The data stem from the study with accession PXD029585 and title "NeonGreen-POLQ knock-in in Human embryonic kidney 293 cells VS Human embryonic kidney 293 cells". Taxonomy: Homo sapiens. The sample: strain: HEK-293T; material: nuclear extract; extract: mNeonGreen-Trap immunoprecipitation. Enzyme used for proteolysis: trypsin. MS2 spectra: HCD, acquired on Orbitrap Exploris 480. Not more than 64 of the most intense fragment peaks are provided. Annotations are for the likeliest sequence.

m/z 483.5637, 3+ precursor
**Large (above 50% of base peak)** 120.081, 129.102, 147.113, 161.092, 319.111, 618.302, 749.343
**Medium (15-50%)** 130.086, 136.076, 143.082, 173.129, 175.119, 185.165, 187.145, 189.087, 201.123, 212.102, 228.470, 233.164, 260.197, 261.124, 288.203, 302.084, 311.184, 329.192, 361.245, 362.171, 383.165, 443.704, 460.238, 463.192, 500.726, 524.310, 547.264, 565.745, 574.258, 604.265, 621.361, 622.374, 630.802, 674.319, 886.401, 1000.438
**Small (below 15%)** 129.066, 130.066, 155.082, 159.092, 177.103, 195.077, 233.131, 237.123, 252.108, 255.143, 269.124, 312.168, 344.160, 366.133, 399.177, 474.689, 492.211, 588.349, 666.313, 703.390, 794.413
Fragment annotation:
mz,ion
175.119,y1 +R
329.192,y3 +GP
460.238,y4 +M
547.264,y5 +S
618.302,y6 +A
749.343,y7 +M
886.401,y8 +H
443.704,y8++
1000.438,y9 +N
500.726,y9++
574.258,y10++ +F
630.802,y11++ +L
674.319,y12++ +S
189.087,b2 +TS
255.143,y2-NH3
311.184,y3-H2O
312.168,y3-NH3
492.211,y9-NH3++
565.745,y10-NH3++
161.092,a2
155.082,internal-GP
173.129,internal-SL-CO
201.123,internal-SL
252.108,internal-NH
399.177,internal-FNH
120.081,imm. F
Top hit: TSLFNHMASMGPR (0.99)
Modified residues: none; Molecular formula: C61H97N19O18S2; Monoisotopic mass: 1447.6700 Da; Precursor mass error: -0.5 ppm; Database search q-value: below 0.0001; Source protein: Transmembrane protein 39B (TMEM39B, Q9GZU3); Location: 214-226; Protein's organism: Homo sapiens; Measured neutral mass: 1447.669 Da; Order not shown by the fragments: G11-P12